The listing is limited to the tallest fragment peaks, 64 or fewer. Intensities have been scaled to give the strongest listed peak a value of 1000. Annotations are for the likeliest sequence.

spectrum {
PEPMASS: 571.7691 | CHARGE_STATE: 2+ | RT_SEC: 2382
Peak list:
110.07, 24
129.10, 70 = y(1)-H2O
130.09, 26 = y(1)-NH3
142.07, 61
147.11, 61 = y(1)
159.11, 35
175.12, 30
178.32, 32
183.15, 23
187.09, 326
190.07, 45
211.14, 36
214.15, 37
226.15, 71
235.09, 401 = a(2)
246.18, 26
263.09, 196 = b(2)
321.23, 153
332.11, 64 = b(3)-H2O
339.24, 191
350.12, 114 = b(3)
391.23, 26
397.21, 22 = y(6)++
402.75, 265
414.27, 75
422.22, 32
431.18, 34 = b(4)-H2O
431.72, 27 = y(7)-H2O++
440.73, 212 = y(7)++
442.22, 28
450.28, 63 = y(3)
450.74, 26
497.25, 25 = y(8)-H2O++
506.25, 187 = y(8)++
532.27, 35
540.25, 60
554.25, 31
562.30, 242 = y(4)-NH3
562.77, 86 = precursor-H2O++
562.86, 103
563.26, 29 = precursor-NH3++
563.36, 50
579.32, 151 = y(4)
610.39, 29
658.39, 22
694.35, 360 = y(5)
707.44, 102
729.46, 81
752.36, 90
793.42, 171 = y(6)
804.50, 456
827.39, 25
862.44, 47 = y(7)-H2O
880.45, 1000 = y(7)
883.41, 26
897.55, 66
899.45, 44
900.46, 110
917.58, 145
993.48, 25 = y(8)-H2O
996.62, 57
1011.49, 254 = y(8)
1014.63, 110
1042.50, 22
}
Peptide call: MMSVDEFRK (near certain, 99%)
Modified residues: none; Formula: C48H79N13O15S2; Precursor mass error: -2.1 ppm; Intensity explained: 55%; Bonds covered: 7 of 8; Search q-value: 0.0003; Taxon: Rhodotorula toruloides
Probably co-isolated: KPLPPPVPAVK [z=2] - 226.15: b(2), 246.18: y(2), 339.24: b(3), 414.27: y(4), 610.39: y(6), 707.44: y(7), 729.46: b(7), 804.50: y(8), 897.55: b(9), 917.58: y(9), 996.62: b(10), 1014.63: y(10)

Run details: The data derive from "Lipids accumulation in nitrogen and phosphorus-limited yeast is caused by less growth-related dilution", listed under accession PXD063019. Species in the dataset: Yarrowia lipolytica and Rhodotorula toruloides. The sample: strain: IFO0880; material: cells; method: label-free data-dependent acquisition, Orbitrap Fusion Lumos. The proteins had been digested by trypsin. These are HCD spectra.